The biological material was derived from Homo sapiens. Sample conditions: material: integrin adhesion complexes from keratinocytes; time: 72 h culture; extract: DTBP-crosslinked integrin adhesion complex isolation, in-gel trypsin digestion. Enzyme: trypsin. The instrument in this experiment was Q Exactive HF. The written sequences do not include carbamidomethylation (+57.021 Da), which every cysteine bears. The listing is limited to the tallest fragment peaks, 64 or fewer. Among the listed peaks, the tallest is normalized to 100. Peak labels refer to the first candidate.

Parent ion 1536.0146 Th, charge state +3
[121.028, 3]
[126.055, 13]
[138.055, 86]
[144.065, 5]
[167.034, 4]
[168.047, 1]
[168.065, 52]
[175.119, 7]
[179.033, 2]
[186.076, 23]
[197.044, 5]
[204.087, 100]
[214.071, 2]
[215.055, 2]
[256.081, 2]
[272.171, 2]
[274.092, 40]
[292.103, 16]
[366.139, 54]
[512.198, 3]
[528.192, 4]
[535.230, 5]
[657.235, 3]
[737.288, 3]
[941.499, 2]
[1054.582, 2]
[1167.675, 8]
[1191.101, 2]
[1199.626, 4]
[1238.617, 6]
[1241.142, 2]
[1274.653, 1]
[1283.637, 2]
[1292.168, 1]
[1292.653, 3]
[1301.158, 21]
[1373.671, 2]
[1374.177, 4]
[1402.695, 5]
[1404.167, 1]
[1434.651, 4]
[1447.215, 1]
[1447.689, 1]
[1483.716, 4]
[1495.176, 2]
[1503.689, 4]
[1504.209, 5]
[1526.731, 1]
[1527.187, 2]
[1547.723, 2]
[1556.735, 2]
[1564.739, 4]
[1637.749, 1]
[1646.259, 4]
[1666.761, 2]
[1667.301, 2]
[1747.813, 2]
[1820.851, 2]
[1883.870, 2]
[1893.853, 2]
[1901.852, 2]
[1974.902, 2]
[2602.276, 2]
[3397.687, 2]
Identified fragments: {"175.119": "y1 +R", "535.230": "y4 +NMD", "737.288": "y6 +SD", "941.499": "b8", "1054.582": "b9 +L", "1167.675": "b10 +L", "138.055": "HexNAc fragment", "144.065": "HexNAc fragment", "168.065": "HexNAc-2H2O", "186.076": "HexNAc-H2O", "204.087": "HexNAc", "274.092": "NeuAc-H2O", "292.103": "NeuAc", "366.139": "HexHexNAc", "512.198": "HexHexNAcFuc", "528.192": "Hex2HexNAc", "657.235": "HexHexNAcNeuAc", "1199.626": "Y0++", "1301.158": "Y1++", "1374.177": "Y1+Fuc++", "1402.695": "Y2++", "1483.716": "Y3++", "1564.739": "Y4++"}
Proposed sequence: KIESINQQLLPLGNISDNMDR carrying about 2206 Da of N-glycan of unsettled composition, taking the precursor as the M+2 isotope peak [probable]